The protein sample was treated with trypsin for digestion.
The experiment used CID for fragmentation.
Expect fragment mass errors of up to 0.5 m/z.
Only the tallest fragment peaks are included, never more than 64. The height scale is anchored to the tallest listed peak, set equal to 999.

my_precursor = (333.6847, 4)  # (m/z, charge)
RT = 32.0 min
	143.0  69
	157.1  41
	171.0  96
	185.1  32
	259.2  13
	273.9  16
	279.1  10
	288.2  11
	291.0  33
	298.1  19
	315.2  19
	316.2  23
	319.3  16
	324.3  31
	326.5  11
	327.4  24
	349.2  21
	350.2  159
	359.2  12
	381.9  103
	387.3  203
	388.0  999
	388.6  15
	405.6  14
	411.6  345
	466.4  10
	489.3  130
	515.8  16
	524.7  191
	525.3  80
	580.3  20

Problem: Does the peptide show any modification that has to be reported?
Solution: No, none.

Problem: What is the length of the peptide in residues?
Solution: Residue count: 13.

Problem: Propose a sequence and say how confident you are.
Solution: VAIASDHGGVHIR (prob. 99%)

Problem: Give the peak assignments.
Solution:
* 489.3 = y9^2
* 524.7 = y10^2
* 350.2 = y10^3
* 411.6 = y12^3
* 171.0 = b2
* 157.1 = y1-18
* 143.0 = a2
* 388.0 = y11^3 or y7^2

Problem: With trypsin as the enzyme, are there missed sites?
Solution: None.